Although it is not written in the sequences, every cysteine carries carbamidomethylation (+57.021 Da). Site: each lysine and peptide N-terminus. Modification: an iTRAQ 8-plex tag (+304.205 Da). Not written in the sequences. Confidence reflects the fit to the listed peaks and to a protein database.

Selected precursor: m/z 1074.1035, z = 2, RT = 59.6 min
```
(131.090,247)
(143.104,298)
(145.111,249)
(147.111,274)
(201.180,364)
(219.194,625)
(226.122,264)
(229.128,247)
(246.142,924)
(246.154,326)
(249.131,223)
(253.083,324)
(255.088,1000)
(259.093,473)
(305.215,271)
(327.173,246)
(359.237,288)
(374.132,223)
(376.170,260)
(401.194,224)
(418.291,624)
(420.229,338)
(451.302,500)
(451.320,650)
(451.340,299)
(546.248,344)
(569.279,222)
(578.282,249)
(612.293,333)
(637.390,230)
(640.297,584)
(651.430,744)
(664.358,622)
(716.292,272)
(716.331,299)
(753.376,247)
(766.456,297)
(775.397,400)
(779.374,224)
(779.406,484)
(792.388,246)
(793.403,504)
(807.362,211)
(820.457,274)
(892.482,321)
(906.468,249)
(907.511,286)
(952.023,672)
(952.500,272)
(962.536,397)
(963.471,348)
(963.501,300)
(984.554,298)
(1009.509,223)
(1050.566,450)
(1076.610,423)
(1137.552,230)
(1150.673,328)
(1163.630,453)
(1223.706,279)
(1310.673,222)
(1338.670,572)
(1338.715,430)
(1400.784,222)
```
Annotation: 451.320 y1+, 418.291 b1+, 664.358 b3+, 779.406 b4+, 1163.630 b8+, 892.482 b5+, 305.215 intact tag, 637.390 y3+, 1310.673 b9+
Sequences that fit:
1) IMDDISAIFEAADK [0.99]
Modifications: only the fixed ones | Elemental formula: C81[13C]14H155N21[15N]2O30S | Calculated mass: 2146.1441 Da | Error: +22.5 ppm | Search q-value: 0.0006 | Stretches of unproven order: M2-D3, S6-I8, E10-A11, A12-D13

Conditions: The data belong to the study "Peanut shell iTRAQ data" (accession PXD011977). Material from Arachis hypogaea was analysed. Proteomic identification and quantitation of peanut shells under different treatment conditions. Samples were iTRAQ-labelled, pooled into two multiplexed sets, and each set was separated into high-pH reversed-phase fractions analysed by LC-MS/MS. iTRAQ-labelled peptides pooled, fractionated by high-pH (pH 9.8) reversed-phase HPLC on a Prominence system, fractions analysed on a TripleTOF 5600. Proteolysis was carried out with trypsin. Source instrument: TripleTOF 5600.